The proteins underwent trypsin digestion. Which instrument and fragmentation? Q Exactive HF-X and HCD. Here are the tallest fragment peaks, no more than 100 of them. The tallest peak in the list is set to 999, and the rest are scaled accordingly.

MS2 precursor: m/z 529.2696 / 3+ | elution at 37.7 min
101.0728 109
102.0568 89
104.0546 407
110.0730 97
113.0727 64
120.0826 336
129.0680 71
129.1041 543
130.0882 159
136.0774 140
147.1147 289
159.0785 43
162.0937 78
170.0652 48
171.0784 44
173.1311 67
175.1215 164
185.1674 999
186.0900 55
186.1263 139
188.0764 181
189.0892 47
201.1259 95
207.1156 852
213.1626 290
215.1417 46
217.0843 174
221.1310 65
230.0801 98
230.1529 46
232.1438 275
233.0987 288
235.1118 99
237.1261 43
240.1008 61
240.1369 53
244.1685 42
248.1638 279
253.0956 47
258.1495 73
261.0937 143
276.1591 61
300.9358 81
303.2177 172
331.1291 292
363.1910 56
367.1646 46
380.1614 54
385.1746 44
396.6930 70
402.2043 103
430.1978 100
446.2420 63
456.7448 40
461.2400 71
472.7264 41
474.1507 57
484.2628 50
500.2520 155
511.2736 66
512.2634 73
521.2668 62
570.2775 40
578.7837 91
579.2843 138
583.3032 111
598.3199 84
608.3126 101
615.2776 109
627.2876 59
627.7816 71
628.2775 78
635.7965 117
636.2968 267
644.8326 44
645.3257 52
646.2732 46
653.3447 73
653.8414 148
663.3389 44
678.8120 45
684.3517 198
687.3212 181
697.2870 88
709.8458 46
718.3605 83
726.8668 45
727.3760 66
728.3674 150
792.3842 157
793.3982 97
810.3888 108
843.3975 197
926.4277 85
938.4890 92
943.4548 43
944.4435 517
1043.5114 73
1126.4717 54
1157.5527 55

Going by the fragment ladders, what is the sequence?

Precursor m/z 529.2696 at 3+ works out to 1584.787 Da neutral mass.

The y series goes from the C-terminus, and its starting value is water plus a proton (19.018):
y1 147.1147: +128.0969 = K
y2 248.1638: +101.0491 = T
y3 363.1910: +115.0272 = D
y4 500.2520: +137.0610 = H
y5 615.2776: +115.0256 = perhaps D
y6 728.3674: +113.0898 = L/I
y7 843.3975: +115.0301 = D
y8 944.4435: +101.0460 = T
y9 1043.5114: +99.0679 = V
y10 1157.5527: +114.0413 = N
Going from the last y ion to the whole peptide (MH+): 428.24 = an unread stretch

That gives <428.24>NVTDL<115.0256>HDTK; these steps do not settle the rest. L stands for leucine or isoleucine, which have the same mass.

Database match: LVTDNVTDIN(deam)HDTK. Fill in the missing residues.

LVTD weighs 428.227, for the gap of 428.24.
N(deam) weighs 115.027, for the gap of 115.0256.
Total: 1584.763 Da calculated, 1584.787 Da from the precursor.

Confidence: 0.99
Peak identities:
immonium H 110.0730
y1-H2O 129.1041
y1-NH3 130.0882
y1 147.1147
a2 185.1674
b2 213.1626
y2-H2O 230.1529
y2 248.1638
TDN internal 331.1291
y3 363.1910
VTDN internal 430.1978
y8++ 472.7264
y4 500.2520
y10-H2O++ 570.2775
y10++ 579.2843
y5 615.2776
y11-NH3++ 628.2775
y12-NH3++ 678.8120
y12++ 687.3212
y6 728.3674
p++ 793.3982
y7 843.3975
y8-H2O 926.4277
y8 944.4435
y9 1043.5114
y10 1157.5527